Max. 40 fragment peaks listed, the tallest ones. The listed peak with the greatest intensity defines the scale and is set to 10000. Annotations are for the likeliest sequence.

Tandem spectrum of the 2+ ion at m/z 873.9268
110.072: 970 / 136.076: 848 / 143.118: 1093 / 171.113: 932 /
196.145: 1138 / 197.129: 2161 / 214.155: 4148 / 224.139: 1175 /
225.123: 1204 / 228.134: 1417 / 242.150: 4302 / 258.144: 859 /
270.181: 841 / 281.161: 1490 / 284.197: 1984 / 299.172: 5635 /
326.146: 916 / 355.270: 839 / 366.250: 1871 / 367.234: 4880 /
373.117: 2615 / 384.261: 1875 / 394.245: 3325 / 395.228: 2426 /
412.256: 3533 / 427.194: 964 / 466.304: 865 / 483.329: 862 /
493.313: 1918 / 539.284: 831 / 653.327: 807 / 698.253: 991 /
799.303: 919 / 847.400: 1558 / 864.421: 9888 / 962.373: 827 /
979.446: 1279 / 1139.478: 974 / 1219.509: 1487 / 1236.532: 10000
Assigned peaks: y4 (539.28), y5 (653.33), y7 (864.42), y8 (979.45), y9 (1139.48), y10 (1236.53), b2 (242.15), b3 (299.17), b4 (412.26), y2-NH3 (258.14), y7-NH3 (847.40), y10-NH3 (1219.51), b2-H2O (224.14), b2-NH3 (225.12), b3-H2O (281.16), b4-H2O (394.25), b4-NH3 (395.23), b5-H2O (493.31), a2 (214.16), a4 (384.26), LG-CO internal (143.12), LG internal (171.11), VP internal (197.13), GLV internal (270.18), LGL internal (284.20), PNN internal (326.15), GLVP internal (367.23), PC[Carbamidomethyl]D internal (373.12), PNNT internal (427.19), PC[Carbamidomethyl]DPNN internal (698.25), imm Y (136.08)
Call: QLGLVPC[Carbamidomethyl]DPNNTYQK
Estimated confidence: 0.99
Chemical formula: C75H119N21O25S
Error: -0.9 ppm
Bond coverage: 9 of 14
Neutral mass: 1745.839 Da
Order not shown by the fragments: Q1-L2, P9-N10, T12-K15

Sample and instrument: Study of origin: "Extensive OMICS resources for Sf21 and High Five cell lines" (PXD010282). The study's record names Spodoptera frugiperda and Trichoplusia ni. The sample: strain: Sf21; material: cells; extract: tryptic peptides, high pH reversed-phase prefractionated; method: MaxQuant Andromeda peak list, HCD FTMS. For digestion, trypsin was used. The software merged each recognised isotope cluster into one peak at charge 1.